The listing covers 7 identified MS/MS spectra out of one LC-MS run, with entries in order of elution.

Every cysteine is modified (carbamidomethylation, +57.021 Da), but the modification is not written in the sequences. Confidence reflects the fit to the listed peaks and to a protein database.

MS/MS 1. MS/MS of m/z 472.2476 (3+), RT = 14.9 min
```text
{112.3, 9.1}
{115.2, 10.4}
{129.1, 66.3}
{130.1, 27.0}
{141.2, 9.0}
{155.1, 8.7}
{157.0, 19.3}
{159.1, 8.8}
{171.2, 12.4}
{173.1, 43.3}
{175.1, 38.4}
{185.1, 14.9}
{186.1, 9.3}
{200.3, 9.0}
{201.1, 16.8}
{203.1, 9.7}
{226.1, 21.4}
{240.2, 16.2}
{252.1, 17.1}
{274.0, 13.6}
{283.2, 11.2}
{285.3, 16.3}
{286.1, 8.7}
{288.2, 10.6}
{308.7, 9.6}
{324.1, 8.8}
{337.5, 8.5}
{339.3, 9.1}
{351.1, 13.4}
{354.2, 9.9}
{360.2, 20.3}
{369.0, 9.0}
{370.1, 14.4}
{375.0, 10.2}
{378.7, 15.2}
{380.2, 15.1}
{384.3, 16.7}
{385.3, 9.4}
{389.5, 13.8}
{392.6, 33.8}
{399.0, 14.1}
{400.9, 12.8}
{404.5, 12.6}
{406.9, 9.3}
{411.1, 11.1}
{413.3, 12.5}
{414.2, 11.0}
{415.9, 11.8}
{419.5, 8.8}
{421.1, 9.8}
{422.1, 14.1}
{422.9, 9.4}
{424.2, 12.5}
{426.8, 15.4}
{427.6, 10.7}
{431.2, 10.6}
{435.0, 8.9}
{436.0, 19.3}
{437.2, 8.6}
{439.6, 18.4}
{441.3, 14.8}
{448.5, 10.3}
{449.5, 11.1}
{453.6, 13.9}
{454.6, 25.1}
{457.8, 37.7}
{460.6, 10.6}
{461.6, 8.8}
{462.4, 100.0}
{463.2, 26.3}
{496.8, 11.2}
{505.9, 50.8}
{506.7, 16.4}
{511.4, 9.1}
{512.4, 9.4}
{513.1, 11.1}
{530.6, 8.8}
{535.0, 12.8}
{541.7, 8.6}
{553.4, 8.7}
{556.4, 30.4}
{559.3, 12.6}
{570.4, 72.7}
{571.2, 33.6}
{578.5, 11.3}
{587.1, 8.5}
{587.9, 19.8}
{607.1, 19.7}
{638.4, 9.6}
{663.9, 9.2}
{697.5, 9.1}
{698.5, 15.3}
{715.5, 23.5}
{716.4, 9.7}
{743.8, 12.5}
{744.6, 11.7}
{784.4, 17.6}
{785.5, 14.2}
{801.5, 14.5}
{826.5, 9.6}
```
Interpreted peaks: 462.4 -> y8++ | 570.4 -> y5 | 505.9 -> y9++ | 175.1 -> y1 | 571.2 -> y5 isotope | 556.4 -> y10++ | 360.2 -> y3 | 607.1 -> y11++ | 698.5 -> y6 | 203.1 -> b2 | 826.5 -> y7
Putative IDs:
1. DSTTSPQKPLGQR (confidence 0.99)
PTMs: none | Calculated mass: 1413.7212 Da | Share of listed intensity explained: 24% | Bond coverage: 9 of 12 | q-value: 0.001

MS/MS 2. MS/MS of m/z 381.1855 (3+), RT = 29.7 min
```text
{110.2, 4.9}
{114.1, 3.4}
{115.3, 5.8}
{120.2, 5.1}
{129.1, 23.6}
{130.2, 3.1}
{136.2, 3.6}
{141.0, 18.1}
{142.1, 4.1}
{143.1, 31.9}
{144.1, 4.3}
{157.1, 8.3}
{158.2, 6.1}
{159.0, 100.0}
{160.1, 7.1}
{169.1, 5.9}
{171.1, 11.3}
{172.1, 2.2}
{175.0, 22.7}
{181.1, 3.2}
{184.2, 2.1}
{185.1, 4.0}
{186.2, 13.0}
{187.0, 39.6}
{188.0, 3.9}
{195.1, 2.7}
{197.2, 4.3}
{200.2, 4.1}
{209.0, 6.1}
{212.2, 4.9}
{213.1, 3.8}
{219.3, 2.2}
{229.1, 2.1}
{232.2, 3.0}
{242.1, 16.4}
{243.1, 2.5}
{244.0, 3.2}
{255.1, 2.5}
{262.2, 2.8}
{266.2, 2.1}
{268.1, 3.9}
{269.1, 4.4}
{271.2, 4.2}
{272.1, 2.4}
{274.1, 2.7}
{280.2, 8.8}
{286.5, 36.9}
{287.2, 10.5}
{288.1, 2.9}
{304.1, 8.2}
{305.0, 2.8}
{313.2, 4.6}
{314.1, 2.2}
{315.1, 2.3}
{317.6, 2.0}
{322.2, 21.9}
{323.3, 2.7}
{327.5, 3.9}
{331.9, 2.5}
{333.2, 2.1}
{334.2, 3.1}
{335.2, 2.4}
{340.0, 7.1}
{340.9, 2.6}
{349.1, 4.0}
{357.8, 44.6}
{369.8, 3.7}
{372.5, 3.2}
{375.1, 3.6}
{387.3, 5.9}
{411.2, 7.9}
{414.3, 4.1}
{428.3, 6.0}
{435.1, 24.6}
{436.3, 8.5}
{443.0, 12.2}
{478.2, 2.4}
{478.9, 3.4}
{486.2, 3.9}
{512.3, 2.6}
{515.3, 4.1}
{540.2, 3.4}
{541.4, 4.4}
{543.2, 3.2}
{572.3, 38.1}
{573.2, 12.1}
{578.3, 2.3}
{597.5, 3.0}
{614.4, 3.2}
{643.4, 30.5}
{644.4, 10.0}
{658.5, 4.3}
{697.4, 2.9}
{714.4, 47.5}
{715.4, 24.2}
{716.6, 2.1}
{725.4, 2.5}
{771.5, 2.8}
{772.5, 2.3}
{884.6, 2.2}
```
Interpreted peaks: 159.0 -> a2 | 714.4 -> y6 | 357.8 -> y6++ | 187.0 -> b2 | 572.3 -> y4 | 286.5 -> y4++ | 643.4 -> y5 | 435.1 -> y3 | 715.4 -> y6 isotope | 175.0 -> y1 | 322.2 -> y5++ | 443.0 -> y8++ | 573.2 -> y4 isotope | 644.4 -> y5 isotope | 436.3 -> y3 isotope | 157.1 -> y1-H2O | 304.1 -> y2 | 428.3 -> b5 | 315.1 -> b4
Putative IDs:
1. DAAGIAAHMER (confidence 0.99)
PTMs: none | Calculated mass: 1140.5346 Da | Share of listed intensity explained: 56% | Bond coverage: 9 of 10 | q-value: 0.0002

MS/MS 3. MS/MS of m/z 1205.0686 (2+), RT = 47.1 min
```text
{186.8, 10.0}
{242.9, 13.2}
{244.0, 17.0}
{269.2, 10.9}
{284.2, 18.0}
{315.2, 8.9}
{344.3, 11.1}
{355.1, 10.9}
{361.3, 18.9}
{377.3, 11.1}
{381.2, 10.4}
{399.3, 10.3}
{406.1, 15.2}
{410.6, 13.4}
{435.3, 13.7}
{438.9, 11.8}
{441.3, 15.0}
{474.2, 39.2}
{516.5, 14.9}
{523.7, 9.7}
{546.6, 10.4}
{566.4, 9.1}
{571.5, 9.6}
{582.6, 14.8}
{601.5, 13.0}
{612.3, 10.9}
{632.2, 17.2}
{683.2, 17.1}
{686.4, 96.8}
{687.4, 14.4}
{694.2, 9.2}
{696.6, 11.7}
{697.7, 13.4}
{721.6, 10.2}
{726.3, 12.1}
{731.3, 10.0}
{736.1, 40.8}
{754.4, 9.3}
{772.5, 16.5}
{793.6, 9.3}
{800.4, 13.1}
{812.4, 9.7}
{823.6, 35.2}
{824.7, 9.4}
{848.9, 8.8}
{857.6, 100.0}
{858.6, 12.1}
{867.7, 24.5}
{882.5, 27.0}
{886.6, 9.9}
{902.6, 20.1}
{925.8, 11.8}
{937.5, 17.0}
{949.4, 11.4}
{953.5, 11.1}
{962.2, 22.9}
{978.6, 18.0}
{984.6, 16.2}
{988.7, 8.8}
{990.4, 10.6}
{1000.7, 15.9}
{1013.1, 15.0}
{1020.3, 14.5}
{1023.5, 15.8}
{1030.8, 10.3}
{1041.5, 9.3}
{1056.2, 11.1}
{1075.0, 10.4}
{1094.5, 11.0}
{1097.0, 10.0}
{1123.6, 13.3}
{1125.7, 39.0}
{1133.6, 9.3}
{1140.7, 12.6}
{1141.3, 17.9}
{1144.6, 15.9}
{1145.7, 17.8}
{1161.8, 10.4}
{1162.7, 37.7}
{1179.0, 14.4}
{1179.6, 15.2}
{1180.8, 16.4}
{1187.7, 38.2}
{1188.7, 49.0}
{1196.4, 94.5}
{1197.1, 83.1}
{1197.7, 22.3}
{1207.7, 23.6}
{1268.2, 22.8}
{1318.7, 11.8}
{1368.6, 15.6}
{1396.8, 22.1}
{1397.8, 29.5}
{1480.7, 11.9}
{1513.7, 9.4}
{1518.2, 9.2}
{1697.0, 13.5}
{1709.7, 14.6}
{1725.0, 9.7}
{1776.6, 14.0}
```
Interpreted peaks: 857.6 -> a9 | 686.4 -> y6 | 1196.4 -> precursor-H2O++ | 474.2 -> y4 | 1162.7 -> y10-H2O | 823.6 -> y7 | 867.7 -> b9-H2O | 962.2 -> y17++ | 1396.8 -> y12 | 361.3 -> y3 | 937.5 -> y8 | 772.5 -> b8 | 1180.8 -> y10 | 687.4 -> y6 isotope | 1140.7 -> y21++ | 344.3 -> y3-NH3 | 571.5 -> y5-H2O | 824.7 -> y7 isotope | 754.4 -> b8-H2O
Putative IDs:
1. EAQGTLTALQSENENHPDIADR (confidence 0.90)
PTMs: none | Calculated mass: 2408.1204 Da | Share of listed intensity explained: 32% | Bond coverage: 10 of 21 | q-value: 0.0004

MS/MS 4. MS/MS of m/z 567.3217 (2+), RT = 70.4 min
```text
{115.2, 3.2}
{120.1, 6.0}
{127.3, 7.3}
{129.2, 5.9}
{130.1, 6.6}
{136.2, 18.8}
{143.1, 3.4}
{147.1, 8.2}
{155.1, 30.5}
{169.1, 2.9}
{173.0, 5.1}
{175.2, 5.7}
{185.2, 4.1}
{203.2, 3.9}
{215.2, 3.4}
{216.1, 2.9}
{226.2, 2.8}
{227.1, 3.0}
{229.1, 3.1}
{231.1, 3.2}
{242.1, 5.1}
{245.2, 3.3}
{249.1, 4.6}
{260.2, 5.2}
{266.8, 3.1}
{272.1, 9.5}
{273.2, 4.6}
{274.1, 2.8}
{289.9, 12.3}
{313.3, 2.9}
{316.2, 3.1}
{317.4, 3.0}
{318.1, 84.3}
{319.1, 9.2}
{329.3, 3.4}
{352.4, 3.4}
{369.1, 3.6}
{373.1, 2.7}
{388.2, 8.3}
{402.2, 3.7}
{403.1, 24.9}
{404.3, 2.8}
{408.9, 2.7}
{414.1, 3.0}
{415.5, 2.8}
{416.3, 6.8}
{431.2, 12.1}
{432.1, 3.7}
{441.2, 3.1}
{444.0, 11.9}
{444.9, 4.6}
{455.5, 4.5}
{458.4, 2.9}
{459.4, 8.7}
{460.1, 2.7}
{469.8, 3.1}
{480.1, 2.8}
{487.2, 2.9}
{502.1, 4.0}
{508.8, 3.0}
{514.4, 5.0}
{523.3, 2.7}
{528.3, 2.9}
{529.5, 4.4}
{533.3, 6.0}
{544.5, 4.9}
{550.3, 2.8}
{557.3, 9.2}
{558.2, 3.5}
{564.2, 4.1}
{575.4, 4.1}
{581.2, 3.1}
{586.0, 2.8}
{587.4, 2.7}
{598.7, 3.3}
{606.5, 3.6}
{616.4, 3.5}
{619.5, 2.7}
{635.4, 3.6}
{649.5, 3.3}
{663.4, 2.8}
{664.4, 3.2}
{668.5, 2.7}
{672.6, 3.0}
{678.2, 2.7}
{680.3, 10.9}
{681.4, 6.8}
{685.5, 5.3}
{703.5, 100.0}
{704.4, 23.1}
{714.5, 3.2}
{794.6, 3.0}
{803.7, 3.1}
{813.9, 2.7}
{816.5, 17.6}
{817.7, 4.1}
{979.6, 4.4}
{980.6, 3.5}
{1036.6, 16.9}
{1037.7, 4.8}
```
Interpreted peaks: 703.5 -> y7 | 318.1 -> b3 | 155.1 -> b2 | 704.4 -> y7 isotope | 136.2 -> immonium Y | 816.5 -> y8 | 1036.6 -> y10 | 431.2 -> b4 | 459.4 -> y5 | 388.2 -> y4 | 147.1 -> y1 | 120.1 -> immonium F | 260.2 -> y2 | 1037.7 -> y10 isotope | 979.6 -> y9 | 817.7 -> y8 isotope | 432.1 -> b4 isotope | 606.5 -> y6 | 313.3 -> y3-H2O | 528.3 -> b5
Putative IDs:
1. PGYLPFAGALK (confidence 0.99)
PTMs: none | Calculated mass: 1132.6281 Da | Share of listed intensity explained: 51% | Bond coverage: 9 of 10 | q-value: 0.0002

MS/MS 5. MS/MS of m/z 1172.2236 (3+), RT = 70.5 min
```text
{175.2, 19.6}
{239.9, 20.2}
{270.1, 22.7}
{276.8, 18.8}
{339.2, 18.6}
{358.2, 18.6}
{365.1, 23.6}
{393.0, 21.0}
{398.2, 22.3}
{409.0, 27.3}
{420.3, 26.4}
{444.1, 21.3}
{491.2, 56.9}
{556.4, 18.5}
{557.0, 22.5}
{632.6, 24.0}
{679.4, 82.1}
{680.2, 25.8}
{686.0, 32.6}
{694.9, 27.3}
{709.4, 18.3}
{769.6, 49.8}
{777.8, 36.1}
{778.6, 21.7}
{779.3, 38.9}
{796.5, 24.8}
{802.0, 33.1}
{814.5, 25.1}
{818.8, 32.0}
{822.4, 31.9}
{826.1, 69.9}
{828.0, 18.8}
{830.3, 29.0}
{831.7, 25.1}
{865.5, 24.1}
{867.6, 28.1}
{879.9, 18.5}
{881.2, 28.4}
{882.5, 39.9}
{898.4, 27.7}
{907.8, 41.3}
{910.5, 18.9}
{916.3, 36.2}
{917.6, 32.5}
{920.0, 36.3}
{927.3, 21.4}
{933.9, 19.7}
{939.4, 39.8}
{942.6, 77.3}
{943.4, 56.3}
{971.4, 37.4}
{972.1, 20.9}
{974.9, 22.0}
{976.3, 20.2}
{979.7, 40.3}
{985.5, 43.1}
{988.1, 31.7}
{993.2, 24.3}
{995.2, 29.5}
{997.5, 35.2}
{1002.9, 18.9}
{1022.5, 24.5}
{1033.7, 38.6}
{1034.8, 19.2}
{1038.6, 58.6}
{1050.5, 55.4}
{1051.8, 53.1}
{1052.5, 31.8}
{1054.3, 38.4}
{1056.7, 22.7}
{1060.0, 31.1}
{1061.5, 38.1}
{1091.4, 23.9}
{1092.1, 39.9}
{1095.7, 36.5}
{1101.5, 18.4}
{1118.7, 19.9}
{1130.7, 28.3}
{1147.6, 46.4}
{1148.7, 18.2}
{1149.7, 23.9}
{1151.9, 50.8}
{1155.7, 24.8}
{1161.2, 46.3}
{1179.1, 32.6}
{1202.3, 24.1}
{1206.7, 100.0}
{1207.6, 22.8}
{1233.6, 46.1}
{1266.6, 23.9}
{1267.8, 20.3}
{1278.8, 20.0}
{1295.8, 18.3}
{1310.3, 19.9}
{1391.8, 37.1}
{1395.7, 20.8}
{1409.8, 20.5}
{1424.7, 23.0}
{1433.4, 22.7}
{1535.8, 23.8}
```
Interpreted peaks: 1206.7 -> y13 | 679.4 -> y7 | 491.2 -> y5 | 1050.5 -> y11 | 1233.6 -> b24++ | 979.7 -> y10 | 1391.8 -> y15 | 1095.7 -> y23++ | 830.3 -> y18++ | 420.3 -> y4 | 680.2 -> y7 isotope | 865.5 -> y9 | 1091.4 -> b21++ | 1535.8 -> b14-H2O | 1424.7 -> b13 | 1207.6 -> y13 isotope | 1409.8 -> b28-H2O++ | 175.2 -> y1 | 828.0 -> b15++
Putative IDs:
1. TPGHPEYHFTTGVETTTGPLGQGVANSVGMAMGGR (confidence 0.99)
PTMs: none | Calculated mass: 3513.6405 Da | Share of listed intensity explained: 23% | Bond coverage: 14 of 34 | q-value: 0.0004

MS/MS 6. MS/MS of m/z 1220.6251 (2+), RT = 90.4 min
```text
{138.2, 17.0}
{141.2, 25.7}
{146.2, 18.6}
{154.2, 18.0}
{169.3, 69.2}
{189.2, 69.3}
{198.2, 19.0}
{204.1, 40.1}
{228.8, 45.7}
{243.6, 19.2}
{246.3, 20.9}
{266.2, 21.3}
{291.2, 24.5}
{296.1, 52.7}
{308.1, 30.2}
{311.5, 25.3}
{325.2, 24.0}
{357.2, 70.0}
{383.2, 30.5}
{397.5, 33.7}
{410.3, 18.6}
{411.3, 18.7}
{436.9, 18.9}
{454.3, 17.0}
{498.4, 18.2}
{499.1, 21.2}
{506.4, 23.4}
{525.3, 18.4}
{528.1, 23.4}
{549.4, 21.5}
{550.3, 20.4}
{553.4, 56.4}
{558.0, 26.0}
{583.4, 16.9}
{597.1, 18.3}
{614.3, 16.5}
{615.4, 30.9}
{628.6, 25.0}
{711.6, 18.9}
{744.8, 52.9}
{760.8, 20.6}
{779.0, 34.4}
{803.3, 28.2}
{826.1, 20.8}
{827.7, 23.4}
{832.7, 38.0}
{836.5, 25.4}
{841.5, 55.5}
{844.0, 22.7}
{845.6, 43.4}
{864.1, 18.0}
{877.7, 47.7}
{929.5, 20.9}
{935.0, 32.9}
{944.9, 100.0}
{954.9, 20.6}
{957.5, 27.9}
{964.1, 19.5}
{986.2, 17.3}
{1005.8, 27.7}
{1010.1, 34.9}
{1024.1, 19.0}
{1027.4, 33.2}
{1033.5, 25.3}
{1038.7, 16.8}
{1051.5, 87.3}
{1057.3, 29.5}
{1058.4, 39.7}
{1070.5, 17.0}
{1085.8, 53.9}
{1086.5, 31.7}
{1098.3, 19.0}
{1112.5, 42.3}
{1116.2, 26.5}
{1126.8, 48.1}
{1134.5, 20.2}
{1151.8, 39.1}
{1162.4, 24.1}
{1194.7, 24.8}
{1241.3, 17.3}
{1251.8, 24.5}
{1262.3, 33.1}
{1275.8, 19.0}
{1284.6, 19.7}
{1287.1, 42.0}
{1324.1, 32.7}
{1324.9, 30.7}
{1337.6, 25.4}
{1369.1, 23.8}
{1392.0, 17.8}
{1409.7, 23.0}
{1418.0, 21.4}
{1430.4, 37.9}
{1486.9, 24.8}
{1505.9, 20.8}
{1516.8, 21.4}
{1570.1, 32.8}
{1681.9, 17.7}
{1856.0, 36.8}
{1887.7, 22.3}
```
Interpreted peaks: 944.9 -> y18++ | 357.2 -> b3 | 553.4 -> b5 | 1085.8 -> y10 | 845.6 -> y16++ | 204.1 -> y2 | 1337.6 -> b13-H2O | 291.2 -> y3 | 1505.9 -> y14 | 525.3 -> a5 | 454.3 -> b4 | 614.3 -> y6
Putative IDs:
1. VEQPVPTPSFASDPTWSPLLSGK (confidence 0.90)
PTMs: none | Calculated mass: 2439.2322 Da | Share of listed intensity explained: 16% | Bond coverage: 9 of 22 | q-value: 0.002

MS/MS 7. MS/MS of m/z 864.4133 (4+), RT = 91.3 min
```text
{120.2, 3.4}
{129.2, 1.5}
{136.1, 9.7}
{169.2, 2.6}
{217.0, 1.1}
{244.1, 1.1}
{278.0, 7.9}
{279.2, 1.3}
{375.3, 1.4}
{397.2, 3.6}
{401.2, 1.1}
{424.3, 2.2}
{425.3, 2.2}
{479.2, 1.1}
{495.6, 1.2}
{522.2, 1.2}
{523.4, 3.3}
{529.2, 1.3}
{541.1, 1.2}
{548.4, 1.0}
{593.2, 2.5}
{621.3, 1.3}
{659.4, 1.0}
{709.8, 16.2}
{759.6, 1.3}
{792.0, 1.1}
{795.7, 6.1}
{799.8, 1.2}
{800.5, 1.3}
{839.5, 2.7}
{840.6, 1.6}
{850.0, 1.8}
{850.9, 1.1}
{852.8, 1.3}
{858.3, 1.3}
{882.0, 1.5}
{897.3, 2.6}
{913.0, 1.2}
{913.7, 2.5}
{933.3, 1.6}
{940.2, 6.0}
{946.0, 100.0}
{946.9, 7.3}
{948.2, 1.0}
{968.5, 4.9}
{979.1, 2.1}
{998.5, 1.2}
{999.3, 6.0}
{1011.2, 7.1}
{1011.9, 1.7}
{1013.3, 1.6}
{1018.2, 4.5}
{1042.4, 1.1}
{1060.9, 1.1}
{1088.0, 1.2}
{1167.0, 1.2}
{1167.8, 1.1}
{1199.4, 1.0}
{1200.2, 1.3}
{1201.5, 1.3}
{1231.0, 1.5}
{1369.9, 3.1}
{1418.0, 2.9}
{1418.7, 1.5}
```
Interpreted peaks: 136.1 -> immonium Y | 278.0 -> b3 | 397.2 -> a4 | 120.2 -> immonium F | 593.2 -> a6
Putative IDs:
1. GGYFPVPPQDSAQDMRGEMLAAMQSMGVKVEK (confidence 0.90)
PTMs: none | Calculated mass: 3453.6189 Da | Share of listed intensity explained: 10% | Bond coverage: 1 of 31 | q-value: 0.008

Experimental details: Source organism: Methylorubrum extorquens PA1. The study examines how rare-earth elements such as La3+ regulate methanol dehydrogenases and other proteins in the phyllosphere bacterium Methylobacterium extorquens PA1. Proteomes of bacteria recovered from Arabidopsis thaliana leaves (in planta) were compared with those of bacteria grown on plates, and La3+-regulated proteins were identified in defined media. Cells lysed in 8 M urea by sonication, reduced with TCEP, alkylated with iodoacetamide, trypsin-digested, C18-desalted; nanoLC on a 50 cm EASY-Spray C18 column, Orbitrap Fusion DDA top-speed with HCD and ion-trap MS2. Experimental condition: strain: PA1; material: bacterial cells. Protease for the digest: trypsin. Fragmentation was carried out by HCD, with Orbitrap Fusion as the instrument. MS2 resolution: low (0.5 m/z tolerance).